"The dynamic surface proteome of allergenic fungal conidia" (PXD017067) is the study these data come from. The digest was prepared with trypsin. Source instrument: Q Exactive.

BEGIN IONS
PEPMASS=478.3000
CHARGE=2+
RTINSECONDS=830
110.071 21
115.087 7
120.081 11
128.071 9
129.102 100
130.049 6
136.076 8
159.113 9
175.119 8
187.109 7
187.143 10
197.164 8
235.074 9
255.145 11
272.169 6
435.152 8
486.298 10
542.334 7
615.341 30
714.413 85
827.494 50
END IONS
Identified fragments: 175.119 -> y_1; 255.145 -> y_2-NH3; 272.169 -> y_2; 486.298 -> y_4; 615.341 -> y_5; 714.413 -> y_6; 827.494 -> y_7
Proposed peptide: KLVETLPR (prob. 0.99)
PTMs: none; Monoisotopic mass: 954.5862 Da; Backbone bonds with an ion: 6 of 7; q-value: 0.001; From protein: Alpha-aminoadipate reductase (AFUA_4G11240, Q4WQ17); Position in protein: 982-989; Observed mass: 954.585 Da; Stretches of unproven order: T5-L6